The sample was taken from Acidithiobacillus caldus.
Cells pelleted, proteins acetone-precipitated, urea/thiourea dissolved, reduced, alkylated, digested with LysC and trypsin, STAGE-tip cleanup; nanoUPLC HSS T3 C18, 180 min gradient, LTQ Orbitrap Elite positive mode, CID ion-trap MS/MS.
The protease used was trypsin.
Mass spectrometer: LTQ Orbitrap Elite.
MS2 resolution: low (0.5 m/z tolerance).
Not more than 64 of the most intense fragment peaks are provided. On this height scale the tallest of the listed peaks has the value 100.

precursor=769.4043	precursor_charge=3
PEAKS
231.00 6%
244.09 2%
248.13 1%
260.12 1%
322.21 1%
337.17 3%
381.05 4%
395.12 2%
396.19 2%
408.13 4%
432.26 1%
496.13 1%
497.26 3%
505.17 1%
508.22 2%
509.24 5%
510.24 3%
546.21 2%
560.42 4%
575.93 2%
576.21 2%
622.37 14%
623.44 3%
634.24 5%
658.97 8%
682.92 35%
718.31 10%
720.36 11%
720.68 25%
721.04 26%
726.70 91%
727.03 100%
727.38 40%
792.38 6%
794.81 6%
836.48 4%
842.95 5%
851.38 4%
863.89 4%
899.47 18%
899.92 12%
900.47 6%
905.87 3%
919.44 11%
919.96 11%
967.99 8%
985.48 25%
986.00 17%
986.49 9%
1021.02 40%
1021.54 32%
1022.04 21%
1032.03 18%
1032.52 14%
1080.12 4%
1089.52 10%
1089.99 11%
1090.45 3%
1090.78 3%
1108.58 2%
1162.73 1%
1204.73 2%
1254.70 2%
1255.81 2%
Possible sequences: {"KHAGDLTPEEAHQLLREHPK": 0.99}
Mods: none | Chemical formula: C100H160N32O31 | Precursor mass error: -0.7 ppm | Explained intensity: 36% | Bonds covered: 6 of 19 | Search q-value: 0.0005 | Protein match: Sulfurtransferase (BAE27_04055, A0A1E7YTZ9) | Residues: 20-39 | Organism: Acidithiobacillus caldus | Observed mass: 2305.191 Da | Order not fixed by the main ion series: G4-D5, T7-H18, P19-K20
Ion assignments: y14^2 842.95, y15^2 899.92, y17^2 985.48, y18^2 1021.02, y19^2 1089.99, y19^3 727.03, b3 337.17, b5 509.24, b6 622.37, b18^2 1032.03, b19^3 or y19-H2O^3 720.68, b6 isotope 623.44